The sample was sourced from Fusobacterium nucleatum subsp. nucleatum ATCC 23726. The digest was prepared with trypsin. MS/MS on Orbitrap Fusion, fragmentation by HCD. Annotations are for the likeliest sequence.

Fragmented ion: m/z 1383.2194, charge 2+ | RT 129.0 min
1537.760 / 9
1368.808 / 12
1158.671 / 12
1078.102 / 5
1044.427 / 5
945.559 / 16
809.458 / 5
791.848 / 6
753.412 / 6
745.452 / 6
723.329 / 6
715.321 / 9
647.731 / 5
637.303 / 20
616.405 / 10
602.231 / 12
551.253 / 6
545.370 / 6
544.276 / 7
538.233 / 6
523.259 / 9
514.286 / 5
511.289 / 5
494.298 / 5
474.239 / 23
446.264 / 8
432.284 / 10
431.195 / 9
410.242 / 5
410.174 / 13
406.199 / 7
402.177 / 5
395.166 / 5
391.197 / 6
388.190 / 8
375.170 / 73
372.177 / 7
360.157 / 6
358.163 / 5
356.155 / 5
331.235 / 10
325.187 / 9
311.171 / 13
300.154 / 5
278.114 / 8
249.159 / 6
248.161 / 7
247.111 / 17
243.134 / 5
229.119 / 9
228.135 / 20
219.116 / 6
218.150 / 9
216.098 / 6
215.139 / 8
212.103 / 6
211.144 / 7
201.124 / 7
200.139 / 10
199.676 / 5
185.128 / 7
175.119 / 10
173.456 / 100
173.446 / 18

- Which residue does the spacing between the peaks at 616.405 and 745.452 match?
  A gap of 129.047 fits glutamate (E), residue mass 129.043.

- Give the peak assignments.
  218.150	y2 +AK
331.235	y3 +L
432.284	y4 +T
545.370	y5 +L
616.405	y6 +A
745.452	y7 +E
945.559	y9 +SL
1158.671	y11 +NV
1368.808	y13 +PI
228.135	b2 +NI
375.170	b3 +M[+15.9949]
474.239	b4 +V
637.303	b5 +Y
201.124	y2-NH3
311.171	b3-CH4SO
410.242	b4-CH4SO
200.139	a2
325.187	internal PIN
388.190	internal YIE-H2O
406.199	internal YIE
410.174	internal M[+15.9949]VY
511.289	internal PINVS
523.259	internal IM[+15.9949]VY

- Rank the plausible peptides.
  1. NIM[+15.9949]VYIETTDNSPINVSLEALTLAK [99%]

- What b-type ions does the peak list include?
  b2, b3, b4 and b5.